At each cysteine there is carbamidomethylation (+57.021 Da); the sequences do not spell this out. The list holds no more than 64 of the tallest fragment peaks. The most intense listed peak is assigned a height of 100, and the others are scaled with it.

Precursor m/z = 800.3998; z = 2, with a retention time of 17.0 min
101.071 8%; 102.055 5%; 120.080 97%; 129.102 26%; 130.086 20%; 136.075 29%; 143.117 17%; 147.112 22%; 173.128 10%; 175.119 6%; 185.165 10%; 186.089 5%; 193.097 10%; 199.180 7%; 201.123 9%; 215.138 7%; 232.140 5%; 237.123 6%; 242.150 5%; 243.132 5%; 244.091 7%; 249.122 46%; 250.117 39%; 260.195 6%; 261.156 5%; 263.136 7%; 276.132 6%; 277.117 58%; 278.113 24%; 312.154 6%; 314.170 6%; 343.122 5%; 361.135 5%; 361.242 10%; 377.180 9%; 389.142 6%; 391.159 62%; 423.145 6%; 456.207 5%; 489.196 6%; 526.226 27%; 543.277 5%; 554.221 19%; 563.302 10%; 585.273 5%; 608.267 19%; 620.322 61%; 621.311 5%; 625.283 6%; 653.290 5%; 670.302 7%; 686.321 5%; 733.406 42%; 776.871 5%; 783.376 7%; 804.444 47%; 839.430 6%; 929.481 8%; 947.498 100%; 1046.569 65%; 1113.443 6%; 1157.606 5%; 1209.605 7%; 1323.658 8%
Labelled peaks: y1 147.112, y2 260.195, y3 361.242, y5 563.302, y6 620.322, y7 733.406, y8 804.444, y9 947.498, y10 1046.569, b2 277.117, b3 391.159, b4 554.221, b5 653.290, y1-H2O 129.102, y1-NH3 130.086, y9-H2O 929.481, a2 249.122, a4 526.226, internal TI 215.138, internal ALG 242.150, internal VE(me) 243.132, internal EN 244.091, internal NY-CO 250.117, internal YV 263.136, internal NY 278.113, internal VE(me)A 314.170, internal GSDT 361.135, internal NYV 377.180, Imm-E 102.055, Imm-F 120.080, Imm-Y 136.075
Candidate sequences:
1. FENYVE(me)ALGSDTIK (prob. 0.90)
PTMs: methylation on E6 | Formula: C72H110N16O25 | Calculated mass: 1598.7828 Da | Precursor error: +1.4 ppm | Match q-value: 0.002 | Protein: Major vault protein beta (mvpB, P54659) | Location: 781-794 | Protein's organism: Dictyostelium discoideum | Neutral mass: 1598.785 Da

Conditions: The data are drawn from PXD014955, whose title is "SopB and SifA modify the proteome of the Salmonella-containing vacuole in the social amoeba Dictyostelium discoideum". Organisms in this study: Dictyostelium discoideum and Salmonella enterica subsp. enterica serovar Typhimurium str. 14028S. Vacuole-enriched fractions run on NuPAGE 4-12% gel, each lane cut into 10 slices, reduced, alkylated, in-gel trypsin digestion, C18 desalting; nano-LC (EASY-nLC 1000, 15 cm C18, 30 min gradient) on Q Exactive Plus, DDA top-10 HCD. Enzyme used for proteolysis: trypsin. Fragmentation was carried out by HCD.